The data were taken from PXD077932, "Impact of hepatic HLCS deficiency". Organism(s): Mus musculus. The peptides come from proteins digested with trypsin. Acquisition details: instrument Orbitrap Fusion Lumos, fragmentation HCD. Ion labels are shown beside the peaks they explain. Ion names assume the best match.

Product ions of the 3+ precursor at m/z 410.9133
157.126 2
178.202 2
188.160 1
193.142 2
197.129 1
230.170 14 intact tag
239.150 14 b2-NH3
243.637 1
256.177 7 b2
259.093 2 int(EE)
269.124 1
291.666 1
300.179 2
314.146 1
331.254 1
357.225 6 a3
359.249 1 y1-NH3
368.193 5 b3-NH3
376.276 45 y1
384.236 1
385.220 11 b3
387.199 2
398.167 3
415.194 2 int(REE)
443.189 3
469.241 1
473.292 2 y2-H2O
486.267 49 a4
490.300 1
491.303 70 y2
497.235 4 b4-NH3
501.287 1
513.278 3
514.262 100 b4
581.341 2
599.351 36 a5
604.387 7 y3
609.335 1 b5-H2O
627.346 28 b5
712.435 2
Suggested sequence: VREELIDK(tmt)
ID confidence: 99%
Modifications: a TMT 6/10/11-plex tag on K8 | Monoisotopic mass: 1229.7182 Da | Share of listed intensity explained: 92% | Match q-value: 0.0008 | Protein match: Isoleucine--tRNA ligase, cytoplasmic (Iars1, Q8BU30) | Position in protein: 809-816 | Taxon: Mus musculus | Order not shown by the fragments: V1-R2